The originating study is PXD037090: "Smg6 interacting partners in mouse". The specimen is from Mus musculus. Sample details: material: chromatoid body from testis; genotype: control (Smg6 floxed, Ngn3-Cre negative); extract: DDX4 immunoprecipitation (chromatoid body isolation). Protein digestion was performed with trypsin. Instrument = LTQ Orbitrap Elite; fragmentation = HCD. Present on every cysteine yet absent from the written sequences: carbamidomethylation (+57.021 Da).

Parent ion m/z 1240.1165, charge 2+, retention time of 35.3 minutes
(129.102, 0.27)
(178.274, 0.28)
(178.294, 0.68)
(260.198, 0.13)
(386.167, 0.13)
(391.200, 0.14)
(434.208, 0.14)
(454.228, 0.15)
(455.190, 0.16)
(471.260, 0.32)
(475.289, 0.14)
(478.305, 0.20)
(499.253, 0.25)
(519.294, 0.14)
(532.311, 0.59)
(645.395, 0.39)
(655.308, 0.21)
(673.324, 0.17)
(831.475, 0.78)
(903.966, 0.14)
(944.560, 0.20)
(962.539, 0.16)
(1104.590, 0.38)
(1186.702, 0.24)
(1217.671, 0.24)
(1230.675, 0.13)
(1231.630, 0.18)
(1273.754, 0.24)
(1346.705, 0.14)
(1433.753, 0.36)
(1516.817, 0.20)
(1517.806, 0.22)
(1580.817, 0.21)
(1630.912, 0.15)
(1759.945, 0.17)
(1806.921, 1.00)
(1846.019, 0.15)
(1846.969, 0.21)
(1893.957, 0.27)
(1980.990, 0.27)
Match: AAEGGLSSPEFSELCIWLGSQIK (very high, 99%)
PTMs: only the fixed ones
Chemical formula: C110H171N27O36S
Mass error: +3.4 ppm
Matched intensity: 62%
Bond coverage: 15 of 22
Taxon: Mus musculus
Order taken from the database: A1-G5, P9-E10, S20-Q21, I22-K23
Labelled peaks: [(260.198, "y2"), (475.289, "y4"), (532.311, "y5"), (645.395, "y6"), (831.475, "y7"), (944.560, "y8"), (1104.590, "y9"), (1217.671, "y10"), (1346.705, "y11"), (1433.753, "y12"), (1580.817, "y13"), (1806.921, "y15"), (903.966, "y15++"), (1893.957, "y16"), (1980.990, "y17"), (386.167, "b5"), (499.253, "b6"), (673.324, "b8"), (129.102, "y1-H2O"), (655.308, "b8-H2O"), (471.260, "a6")]